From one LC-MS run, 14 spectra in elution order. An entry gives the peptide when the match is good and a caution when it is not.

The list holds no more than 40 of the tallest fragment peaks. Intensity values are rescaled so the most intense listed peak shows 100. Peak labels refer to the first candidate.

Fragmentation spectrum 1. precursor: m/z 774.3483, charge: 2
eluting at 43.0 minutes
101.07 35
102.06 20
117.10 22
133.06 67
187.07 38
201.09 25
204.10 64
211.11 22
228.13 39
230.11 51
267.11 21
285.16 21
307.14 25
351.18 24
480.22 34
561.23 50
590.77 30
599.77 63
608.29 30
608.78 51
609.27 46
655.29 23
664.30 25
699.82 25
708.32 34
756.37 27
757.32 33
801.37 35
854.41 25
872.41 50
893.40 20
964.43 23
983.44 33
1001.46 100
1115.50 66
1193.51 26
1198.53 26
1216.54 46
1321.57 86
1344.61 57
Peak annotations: 133.06 y1 +N | 204.10 y2 +A | 201.09 b2 +EA | 801.37 b7 | 872.41 b8 +A | 1001.46 b9 +E | 1115.50 b10 +N | 1216.54 b11 +T | 608.78 b11²⁺ | 1344.61 b12 +Q | 708.32 b13²⁺ +A | 187.07 y2-NH3 | 854.41 b8-H2O | 983.44 b9-H2O | 1198.53 b11-H2O | 599.77 b11-H2O²⁺ | 699.82 b13-NH3²⁺ | 102.06 a1 | 230.11 internal TQ | 101.07 imm(Q)
Ranked matches:
#1 EASLRDEAENTQAN | very high, 99%
Intensity explained: 59%
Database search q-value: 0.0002

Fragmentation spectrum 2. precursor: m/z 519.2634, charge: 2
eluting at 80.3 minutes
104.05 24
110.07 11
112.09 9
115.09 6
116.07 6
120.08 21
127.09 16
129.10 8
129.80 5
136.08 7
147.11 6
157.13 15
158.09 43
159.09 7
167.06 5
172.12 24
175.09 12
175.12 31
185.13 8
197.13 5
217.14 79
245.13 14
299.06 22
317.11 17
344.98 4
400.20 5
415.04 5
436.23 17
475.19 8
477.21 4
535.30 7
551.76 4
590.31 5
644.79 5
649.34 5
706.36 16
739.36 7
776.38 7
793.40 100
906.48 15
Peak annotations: 175.12 y1 +R | 436.23 y4 +GGF | 535.30 y5 +V | 649.34 y6 +N | 706.36 y7 +G | 793.40 y8 +S | 906.48 y9 +L | 245.13 b2 +ML | 158.09 y1-NH3 | 217.14 a2 | 104.05 imm(M) | 112.09 imm(R-NH3) | 120.08 imm(F)
Ranked matches:
#1 MLSGNVGGFR | very high, 99%
Intensity explained: 62%
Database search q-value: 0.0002

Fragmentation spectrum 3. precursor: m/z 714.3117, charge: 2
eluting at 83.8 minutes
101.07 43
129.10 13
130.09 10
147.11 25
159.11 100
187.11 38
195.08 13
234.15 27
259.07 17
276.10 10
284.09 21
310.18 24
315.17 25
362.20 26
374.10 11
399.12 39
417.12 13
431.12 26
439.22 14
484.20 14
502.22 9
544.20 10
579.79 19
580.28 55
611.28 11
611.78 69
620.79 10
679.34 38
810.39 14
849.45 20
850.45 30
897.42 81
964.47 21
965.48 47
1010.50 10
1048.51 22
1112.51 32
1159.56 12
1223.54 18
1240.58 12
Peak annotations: 147.11 y1 +K | 310.18 y2 +Y | 439.22 y3 +E | 810.39 y6 +EEI | 897.42 y7 +S | 1010.50 y8 +I | 620.79 y10²⁺ +DD | 417.12 b4 | 129.10 y1-H2O | 130.09 y1-NH3 | 1223.54 y10-NH3 | 611.78 y10-H2O²⁺ | 284.09 b3-H2O | 399.12 b4-H2O
Ranked matches:
#1 EGDDISEEIEYK with an M+1 precursor | high, 90%
Intensity explained: 34%
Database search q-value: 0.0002

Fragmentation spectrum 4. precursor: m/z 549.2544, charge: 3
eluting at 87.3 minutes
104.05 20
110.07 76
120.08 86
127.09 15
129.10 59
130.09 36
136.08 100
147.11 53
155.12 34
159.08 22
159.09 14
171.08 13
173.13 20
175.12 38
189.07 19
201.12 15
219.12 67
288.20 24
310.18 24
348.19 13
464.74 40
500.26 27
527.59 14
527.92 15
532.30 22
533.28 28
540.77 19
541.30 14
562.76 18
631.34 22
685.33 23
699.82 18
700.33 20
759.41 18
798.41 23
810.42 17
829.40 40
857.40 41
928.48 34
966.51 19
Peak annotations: 147.11 y1 +K | 310.18 y2 +Y | 685.33 y5 +NNF | 798.41 y6 +L | 699.82 y11²⁺ | 129.10 y1-H2O | 130.09 y1-NH3 | 219.12 a2 | 527.59 p-CH4SO³⁺ | 104.05 imm(M) | 110.07 imm(H) | 120.08 imm(F) | 136.08 imm(Y) | 527.92 p-CH4SO³⁺+i | 700.33 y11²⁺+i
Ranked matches:
#1 M(+15.99)VDAYNHLNNFYK with an M+1 precursor | high, 85%
Intensity explained: 52%
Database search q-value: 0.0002

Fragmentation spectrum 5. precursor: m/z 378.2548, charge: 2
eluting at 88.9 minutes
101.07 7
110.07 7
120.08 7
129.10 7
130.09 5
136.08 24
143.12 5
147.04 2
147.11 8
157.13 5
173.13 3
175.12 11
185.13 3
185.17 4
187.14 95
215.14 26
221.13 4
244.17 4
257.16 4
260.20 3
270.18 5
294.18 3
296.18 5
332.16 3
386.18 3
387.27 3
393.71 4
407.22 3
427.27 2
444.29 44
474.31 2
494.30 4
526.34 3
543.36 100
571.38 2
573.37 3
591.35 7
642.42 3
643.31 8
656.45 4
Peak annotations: 147.11 y1 +K | 260.20 y2 +L | 571.38 y5 +TPL | 642.42 y6 +A | 185.13 b2 +LA | 129.10 y1-H2O | 130.09 y1-NH3 | 157.13 a2
Ranked matches:
#1 LATPLLK | low, 45%

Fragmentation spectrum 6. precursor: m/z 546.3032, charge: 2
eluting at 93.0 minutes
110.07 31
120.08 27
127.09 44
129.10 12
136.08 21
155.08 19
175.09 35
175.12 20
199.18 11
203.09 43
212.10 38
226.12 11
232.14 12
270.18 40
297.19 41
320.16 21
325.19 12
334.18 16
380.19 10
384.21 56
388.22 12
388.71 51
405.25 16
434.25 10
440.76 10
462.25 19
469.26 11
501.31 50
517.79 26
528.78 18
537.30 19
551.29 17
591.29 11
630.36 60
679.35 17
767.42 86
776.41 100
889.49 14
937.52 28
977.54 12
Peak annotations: 175.12 y1 +R | 232.14 y2 +G | 501.31 y5 +GIV | 630.36 y6 +E | 767.42 y7 +H | 384.21 y7²⁺ | 440.76 y8²⁺ +L | 937.52 y9 +G | 469.26 y9²⁺ | 517.79 y10²⁺ +P | 155.08 b2 +GP | 212.10 b3 +G | 325.19 b4 +L | 462.25 b5 +H | 591.29 b6 +E | 127.09 a2 | 297.19 a4 | 434.25 a5 | 537.30 p-H2O²⁺ | 270.18 internal GIV | 380.19 internal LHE | 110.07 imm(H)
Ranked matches:
#1 GPGLHEGIVGR | very high, 99%
Intensity explained: 59%
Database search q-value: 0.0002

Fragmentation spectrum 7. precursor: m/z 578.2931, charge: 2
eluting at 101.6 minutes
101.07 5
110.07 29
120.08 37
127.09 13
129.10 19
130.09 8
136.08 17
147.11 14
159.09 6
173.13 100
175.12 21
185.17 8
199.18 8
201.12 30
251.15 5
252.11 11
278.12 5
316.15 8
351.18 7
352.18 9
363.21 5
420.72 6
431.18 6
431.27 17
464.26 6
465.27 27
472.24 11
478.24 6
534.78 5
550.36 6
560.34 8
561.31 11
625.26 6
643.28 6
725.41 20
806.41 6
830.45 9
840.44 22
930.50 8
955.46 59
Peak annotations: 175.12 y1 +R | 431.27 y3 +AK(+57.02) | 725.41 y5 +FF | 363.21 y5²⁺ | 840.44 y6 +D | 420.72 y6²⁺ | 955.46 y7 +D | 478.24 y7²⁺ | 534.78 y8²⁺ +L | 201.12 b2 +SL | 316.15 b3 +D | 431.18 b4 +D | 560.34 y4-H2O | 561.31 y4-NH3 | 173.13 a2 | 120.08 imm(F)
Ranked matches:
#1 SLDDFFAK(+57.02)R | moderate, 75%

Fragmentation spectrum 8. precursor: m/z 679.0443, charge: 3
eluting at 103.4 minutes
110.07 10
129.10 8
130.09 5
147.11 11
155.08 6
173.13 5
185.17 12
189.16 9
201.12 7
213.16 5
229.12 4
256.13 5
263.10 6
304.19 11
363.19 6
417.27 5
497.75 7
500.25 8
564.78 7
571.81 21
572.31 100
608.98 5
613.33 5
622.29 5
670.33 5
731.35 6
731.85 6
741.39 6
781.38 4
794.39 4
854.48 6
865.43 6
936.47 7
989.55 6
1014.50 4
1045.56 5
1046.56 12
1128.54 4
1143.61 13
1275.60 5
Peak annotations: 147.11 y1 +K | 500.25 b4 | 613.33 b5 +L | 741.39 b6 +Q | 854.48 b7 +L | 129.10 y1-H2O | 130.09 y1-NH3
Ranked matches:
#1 RDDILQLGSSYKVVNSLK | high, 90%
Intensity explained: 13%

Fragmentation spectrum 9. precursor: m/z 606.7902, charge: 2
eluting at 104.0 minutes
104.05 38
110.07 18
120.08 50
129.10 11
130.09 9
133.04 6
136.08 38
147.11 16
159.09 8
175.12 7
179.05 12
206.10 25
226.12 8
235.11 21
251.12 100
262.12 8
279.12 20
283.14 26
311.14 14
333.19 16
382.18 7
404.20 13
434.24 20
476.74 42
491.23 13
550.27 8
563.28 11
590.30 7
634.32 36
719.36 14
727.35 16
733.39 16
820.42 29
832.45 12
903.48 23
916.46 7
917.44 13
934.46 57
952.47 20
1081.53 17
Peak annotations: 147.11 y1 +K | 333.19 y2 +W | 434.24 y3 +T | 563.28 y4 +E | 634.32 y5 +A | 733.39 y6 +V | 820.42 y7 +S | 934.46 y8 +N | 1081.53 y9 +F | 279.12 b2 +MF | 129.10 y1-H2O | 130.09 y1-NH3 | 916.46 y8-H2O | 917.44 y8-NH3 | 251.12 a2 | 262.12 internal FN | 104.05 imm(M) | 120.08 imm(F) | 159.09 imm(W)
Ranked matches:
#1 MFNSVAETWK | very high, 99%
Intensity explained: 58%
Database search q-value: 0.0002

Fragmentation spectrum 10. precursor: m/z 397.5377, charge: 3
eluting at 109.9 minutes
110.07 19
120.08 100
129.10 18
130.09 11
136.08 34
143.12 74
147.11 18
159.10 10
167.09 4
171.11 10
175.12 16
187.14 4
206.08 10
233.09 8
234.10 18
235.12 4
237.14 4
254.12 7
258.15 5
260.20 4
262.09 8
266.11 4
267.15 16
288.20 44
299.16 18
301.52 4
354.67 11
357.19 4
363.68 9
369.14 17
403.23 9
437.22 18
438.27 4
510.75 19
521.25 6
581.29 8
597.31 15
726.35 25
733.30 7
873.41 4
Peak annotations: 175.12 y1 +R | 288.20 y2 +L | 403.23 y3 +D | 597.31 y4 +H(+57.02) | 299.16 y4²⁺ | 726.35 y5 +E | 363.68 y5²⁺ | 873.41 y6 +F | 437.22 y6²⁺ | 510.75 y7²⁺ +F | 171.11 b2 +GL | 354.67 y5-H2O²⁺ | 143.12 a2 | 110.07 imm(H) | 120.08 imm(F)
Ranked matches:
#1 GLFFEH(+57.02)DLR | moderate, 75%

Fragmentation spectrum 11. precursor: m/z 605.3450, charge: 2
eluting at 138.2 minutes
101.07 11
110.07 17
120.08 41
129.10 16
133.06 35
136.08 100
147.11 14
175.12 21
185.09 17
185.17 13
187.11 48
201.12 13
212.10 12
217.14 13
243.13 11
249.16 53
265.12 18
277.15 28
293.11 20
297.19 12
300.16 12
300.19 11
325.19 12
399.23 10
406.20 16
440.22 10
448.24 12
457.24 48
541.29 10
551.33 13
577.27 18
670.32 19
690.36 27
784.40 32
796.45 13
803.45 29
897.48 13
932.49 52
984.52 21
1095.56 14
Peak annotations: 133.06 y1 +N | 457.24 y5 | 399.23 b4 | 440.22 y5-NH3 | 185.17 a2 | 101.07 imm(Q)
Ranked matches:
#1 IVGELLQPGGLN | moderate, 75%

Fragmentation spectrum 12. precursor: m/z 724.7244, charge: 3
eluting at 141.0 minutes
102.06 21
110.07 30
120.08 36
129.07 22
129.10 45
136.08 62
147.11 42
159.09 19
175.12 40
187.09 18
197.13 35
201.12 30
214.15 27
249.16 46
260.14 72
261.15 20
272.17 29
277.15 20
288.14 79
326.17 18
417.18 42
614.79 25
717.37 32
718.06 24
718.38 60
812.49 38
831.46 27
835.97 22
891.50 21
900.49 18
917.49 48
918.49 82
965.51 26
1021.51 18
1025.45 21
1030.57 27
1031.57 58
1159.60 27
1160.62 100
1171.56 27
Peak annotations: 147.11 y1 +K | 812.49 y7 | 835.97 y15²⁺ | 900.49 y16²⁺ +E | 129.10 y1-H2O | 614.79 b11-NH3²⁺ | 214.15 a2 | 718.06 p-H2O³⁺ | 718.38 p-NH3³⁺ | 326.17 internal PLD | 102.06 imm(E) | 110.07 imm(H)
Ranked matches:
#1 QLEEAASHIHEIPLDLINK with an M+2 precursor | high, 90%
Intensity explained: 25%
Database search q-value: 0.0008

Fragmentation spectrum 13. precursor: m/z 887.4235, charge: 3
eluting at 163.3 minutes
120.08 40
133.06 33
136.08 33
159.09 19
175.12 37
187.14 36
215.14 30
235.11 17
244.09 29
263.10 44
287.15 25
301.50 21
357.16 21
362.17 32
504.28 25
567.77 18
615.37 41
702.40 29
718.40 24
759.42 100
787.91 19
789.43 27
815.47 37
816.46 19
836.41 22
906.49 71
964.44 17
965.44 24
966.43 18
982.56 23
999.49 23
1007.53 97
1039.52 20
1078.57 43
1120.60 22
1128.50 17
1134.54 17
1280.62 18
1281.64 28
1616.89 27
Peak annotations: 175.12 y1 +R | 615.37 y5 | 702.40 y6 +S | 759.42 y7 +G | 906.49 y8 +F | 1007.53 y9 +T | 504.28 y9²⁺ | 1120.60 y10 +L | 718.40 b7 | 789.43 b8 +A | 1134.54 b11 +TED | 567.77 b11²⁺ | 187.14 internal LT-CO | 215.14 internal LT | 235.11 internal YA | 120.08 imm(F) | 136.08 imm(Y)
Ranked matches:
#1 AGK(+57.02)VYAAATEDMDC(+57.02)LTFGSPVLMR | very low, 35%

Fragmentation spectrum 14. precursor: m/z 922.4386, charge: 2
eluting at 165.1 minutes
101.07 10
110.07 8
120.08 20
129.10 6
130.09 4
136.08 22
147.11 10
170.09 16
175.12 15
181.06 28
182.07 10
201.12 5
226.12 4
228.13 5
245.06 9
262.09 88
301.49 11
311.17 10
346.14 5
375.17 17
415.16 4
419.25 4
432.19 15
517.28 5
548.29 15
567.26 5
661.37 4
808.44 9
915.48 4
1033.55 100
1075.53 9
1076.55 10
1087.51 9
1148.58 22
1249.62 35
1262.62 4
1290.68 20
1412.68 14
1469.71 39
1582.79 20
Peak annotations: 175.12 y1 +R | 419.25 y3 +LM | 548.29 y4 +E | 661.37 y5 +I | 808.44 y6 +F | 1033.55 y8 +PQ | 517.28 y8²⁺ | 1148.58 y9 +D | 1249.62 y10 +T | 1412.68 y11 +Y | 1469.71 y12 +G | 1582.79 y13 +L | 262.09 b2 +NM(+15.99) | 375.17 b3 +L | 432.19 b4 +G | 245.06 b2-NH3 | 311.17 b3-CH4SO | 415.16 b4-NH3 | 226.12 internal PQ | 101.07 imm(Q) | 120.08 imm(F) | 136.08 imm(Y)
Ranked matches:
#1 NM(+15.99)LGYTDPQFIELMR | very high, 99%
Intensity explained: 74%
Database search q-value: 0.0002

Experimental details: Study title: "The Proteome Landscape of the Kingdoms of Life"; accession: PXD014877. Sample conditions: organism: Gallus gallus; fraction: high-pH fraction 7. The proteins were cleaved with trypsin. Fragmentation was carried out by HCD, with Q Exactive as the instrument.